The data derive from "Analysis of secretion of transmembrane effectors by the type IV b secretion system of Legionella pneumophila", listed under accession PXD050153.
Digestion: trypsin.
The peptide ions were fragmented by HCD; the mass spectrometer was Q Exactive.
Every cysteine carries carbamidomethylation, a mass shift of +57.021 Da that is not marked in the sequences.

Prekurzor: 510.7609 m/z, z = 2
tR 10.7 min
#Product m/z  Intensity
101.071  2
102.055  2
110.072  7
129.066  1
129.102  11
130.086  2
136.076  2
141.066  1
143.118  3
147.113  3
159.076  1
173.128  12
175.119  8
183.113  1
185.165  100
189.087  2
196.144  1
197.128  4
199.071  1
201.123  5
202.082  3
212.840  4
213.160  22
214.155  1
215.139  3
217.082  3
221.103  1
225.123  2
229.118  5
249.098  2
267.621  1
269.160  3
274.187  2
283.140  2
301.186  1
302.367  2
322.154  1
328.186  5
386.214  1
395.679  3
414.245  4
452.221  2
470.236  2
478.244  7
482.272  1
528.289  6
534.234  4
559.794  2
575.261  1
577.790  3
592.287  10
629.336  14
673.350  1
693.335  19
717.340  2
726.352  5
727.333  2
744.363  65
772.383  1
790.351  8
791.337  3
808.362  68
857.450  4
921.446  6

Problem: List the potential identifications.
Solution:
#1 VIDTNGM[Oxidation]VR (prob. 0.99)

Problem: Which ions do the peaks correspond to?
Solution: 185.17 (a2), 808.36 (y7), 744.36 (y7-CH4SO), 213.16 (b2), 693.34 (y6), 629.34 (y6-CH4SO), 592.29 (y5), 175.12 (y1), 790.35 (y7-H2O), 478.24 (y4), 528.29 (y5-CH4SO), 921.45 (y8), 328.19 (b3), 201.12 (int ID-CO), 229.12 (int ID), 857.45 (y8-CH4SO), 414.25 (y4-CH4SO), 217.08 (int DT), 395.68 (y7-H2O++), 791.34 (y7-NH3), 189.09 (int DT-CO), 452.22 (y8-H2O++), 274.19 (y2), 575.26 (y5-NH3), 199.07 (int DT-H2O)